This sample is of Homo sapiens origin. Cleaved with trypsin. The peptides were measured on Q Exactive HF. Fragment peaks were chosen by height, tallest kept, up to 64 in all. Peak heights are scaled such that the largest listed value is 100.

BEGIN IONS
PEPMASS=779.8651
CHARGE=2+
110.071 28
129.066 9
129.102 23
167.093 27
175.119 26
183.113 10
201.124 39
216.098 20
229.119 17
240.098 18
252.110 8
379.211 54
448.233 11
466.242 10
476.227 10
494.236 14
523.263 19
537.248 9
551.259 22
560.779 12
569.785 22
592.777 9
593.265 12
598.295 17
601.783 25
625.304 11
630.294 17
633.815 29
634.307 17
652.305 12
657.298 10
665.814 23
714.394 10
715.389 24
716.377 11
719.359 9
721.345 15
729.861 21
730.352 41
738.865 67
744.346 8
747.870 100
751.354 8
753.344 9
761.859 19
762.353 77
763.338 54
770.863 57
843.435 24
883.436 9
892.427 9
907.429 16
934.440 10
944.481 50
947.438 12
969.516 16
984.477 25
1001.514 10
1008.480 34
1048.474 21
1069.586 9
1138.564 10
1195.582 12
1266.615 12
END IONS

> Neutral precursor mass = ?
1557.716 Da; that is (m/z − 1.00728) times 2.

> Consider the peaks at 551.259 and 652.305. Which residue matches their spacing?
The match is threonine (T): gap 101.046, residue mass 101.048.

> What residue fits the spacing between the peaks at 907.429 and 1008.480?
The gap equals 101.051 and corresponds to threonine (T), which has a residue mass of 101.048.

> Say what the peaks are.
747.870 [p-CH4SO^2], 770.863 [p-H2O^2], 763.338 [b(7)-H2O], 944.481 [y(8)-CH4SO], 201.124 [a(2)], 1008.480 [y(8)], 633.815 [y(11)-CH4SO^2], 110.071 [immonium H], 175.119 [y(1)], 601.783 [y(9)^2], 843.435 [y(7)-CH4SO], 665.814 [y(11)^2], 569.785 [y(9)-CH4SO^2], 551.259 [b(5)], 523.263 [a(5)], 229.119 [b(2)], 630.294 [y(10)^2], 598.295 [y(10)-CH4SO^2], 907.429 [y(7)], 652.305 [b(6)], 1266.615 [y(11)-CH4SO], 593.265 [y(9)-NH3^2], 1195.582 [y(10)-CH4SO], 657.298 [y(11)-NH3^2], 714.394 [y(6)-CH4SO], 1138.564 [y(9)-CH4SO], 537.248 [y(4)], 592.777 [y(9)-H2O^2]

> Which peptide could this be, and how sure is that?
EVAGH[Carbamidomethyl]TEQLQM[Oxidation]SR
Probability: 90%

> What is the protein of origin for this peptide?
Keratin, type I cytoskeletal 19 (KRT19, P08727), residues 281 to 293.